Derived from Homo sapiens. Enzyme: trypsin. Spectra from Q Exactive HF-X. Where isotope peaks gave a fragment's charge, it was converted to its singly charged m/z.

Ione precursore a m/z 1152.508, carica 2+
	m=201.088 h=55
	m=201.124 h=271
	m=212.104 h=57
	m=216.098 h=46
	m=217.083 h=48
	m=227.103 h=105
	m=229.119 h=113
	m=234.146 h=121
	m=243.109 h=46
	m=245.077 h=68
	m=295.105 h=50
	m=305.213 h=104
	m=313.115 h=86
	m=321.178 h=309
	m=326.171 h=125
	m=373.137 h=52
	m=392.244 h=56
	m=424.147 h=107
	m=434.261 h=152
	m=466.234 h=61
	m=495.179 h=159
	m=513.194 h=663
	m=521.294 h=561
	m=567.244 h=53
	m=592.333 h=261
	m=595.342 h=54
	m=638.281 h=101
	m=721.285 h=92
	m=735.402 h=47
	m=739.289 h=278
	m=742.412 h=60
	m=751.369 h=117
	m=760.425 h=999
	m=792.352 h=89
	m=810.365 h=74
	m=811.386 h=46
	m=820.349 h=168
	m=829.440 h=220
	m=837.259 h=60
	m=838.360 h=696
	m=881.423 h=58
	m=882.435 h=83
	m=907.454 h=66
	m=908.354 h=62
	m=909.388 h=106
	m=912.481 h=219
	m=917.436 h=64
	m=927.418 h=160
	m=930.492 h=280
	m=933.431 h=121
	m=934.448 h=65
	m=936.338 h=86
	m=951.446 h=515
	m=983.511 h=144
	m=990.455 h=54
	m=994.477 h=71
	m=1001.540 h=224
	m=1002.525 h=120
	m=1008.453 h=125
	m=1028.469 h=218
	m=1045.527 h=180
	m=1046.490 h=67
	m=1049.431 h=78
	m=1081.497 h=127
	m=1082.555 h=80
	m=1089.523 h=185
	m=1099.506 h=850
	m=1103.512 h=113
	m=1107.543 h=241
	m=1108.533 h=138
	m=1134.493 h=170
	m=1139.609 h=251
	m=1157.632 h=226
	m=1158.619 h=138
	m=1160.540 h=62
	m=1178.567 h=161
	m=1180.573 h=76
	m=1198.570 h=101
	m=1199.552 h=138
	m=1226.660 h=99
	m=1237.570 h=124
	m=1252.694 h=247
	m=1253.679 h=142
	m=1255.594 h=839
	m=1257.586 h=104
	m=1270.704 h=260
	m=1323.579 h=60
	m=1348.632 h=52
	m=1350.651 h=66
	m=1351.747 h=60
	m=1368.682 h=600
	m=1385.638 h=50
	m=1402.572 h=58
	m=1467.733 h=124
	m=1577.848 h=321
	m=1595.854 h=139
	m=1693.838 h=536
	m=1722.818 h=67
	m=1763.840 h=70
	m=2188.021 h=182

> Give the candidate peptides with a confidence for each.
AEGDGT[+79.9663]PEVLGVATS[+79.9663]PAASLSSK
Match probability: 0.99

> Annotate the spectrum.
  760.425 y8
  1099.506 y11
  1255.594 y13
  838.360 b9-H3PO4
  513.194 b6-H3PO4
  1368.682 y14
  521.294 y5
  1693.838 y17
  951.446 b10-H3PO4
  321.178 y3
  930.492 y10-H3PO4
  739.289 b8-H3PO4
  201.124 int. SL
  592.333 y6
  1270.704 y14-H3PO4
  1107.543 b12-H3PO4
  1157.632 y13-H3PO4
  1001.540 y11-H3PO4
  829.440 y9-H3PO4
  1028.469 y10
  1178.567 b13-H3PO4
  927.418 y9
  434.261 y4
  1595.854 y17-H3PO4
  1081.497 y11-H2O
  1008.453 b11-H3PO4
  326.171 int. PEV
  1467.733 y15
  1237.570 y13-H2O
  234.146 y2
  1103.512 p-H3PO4²⁺
  229.119 int. EV
  227.103 int. PE
  1198.570 y12
  936.338 b9
  1049.431 b10
  1180.573 y12-H2O
  742.412 y8-H2O
  837.259 b8
  201.088 b2
  595.342 int. PEVLGV
  373.137 b4

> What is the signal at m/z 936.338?
The peak at m/z 936.338 comes from b9, that is, the first 9 residues (AEGDGTPEV), charge 1+.